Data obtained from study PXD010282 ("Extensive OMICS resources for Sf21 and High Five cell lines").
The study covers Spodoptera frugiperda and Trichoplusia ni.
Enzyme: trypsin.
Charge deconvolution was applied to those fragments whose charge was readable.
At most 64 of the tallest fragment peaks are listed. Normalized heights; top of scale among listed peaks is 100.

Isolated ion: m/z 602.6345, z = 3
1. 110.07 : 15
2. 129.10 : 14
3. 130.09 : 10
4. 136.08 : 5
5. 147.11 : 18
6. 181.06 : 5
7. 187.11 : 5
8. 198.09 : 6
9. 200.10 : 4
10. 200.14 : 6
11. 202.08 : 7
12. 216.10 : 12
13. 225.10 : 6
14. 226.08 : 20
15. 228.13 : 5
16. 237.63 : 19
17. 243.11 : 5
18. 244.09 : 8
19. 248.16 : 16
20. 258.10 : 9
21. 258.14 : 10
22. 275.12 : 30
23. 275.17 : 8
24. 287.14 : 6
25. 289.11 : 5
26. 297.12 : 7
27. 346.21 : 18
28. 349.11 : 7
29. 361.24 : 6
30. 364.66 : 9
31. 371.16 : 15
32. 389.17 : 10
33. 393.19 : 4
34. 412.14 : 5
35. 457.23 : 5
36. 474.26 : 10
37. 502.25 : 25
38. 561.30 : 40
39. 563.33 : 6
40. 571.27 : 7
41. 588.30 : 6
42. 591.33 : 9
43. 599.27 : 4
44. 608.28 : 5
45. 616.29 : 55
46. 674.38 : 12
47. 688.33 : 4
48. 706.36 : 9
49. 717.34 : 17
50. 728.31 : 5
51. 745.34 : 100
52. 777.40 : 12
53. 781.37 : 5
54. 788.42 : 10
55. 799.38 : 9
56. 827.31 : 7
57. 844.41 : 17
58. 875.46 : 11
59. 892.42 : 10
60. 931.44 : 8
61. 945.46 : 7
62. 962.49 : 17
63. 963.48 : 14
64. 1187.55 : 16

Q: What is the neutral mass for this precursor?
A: 1804.882 Da; that is (m/z − 1.00728) times 3.

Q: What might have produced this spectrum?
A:
#1 HHNINEVSSNISQAQK (confidence 0.99)

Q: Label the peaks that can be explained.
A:
ion	m/z
immonium H	110.07
y1-H2O	129.10
y1-NH3	130.09
y1	147.11
int(VS)	187.11
int(SQ-H2O)	198.09
int(QA)	200.10
int(NI-CO)	200.14
int(SN)	202.08
int(SQ)	216.10
int(NE-H2O)	226.08
int(NI)	228.13
int(NE)	244.09
y2-NH3	258.14
b2	275.12
y2	275.17
int(SQA)	287.14
int(SSN)	289.11
y3	346.21
b6-NH3++	364.66
b3-H2O	371.16
b3	389.17
y4	474.26
b4	502.25
y5	561.30
a5	588.30
b5-NH3	599.27
b5	616.29
y6	674.38
a6	717.34
b6-NH3	728.31
b6	745.34
y7	788.42
b7	844.41
y8	875.46
b8	931.44
y9-NH3	945.46
y9	962.49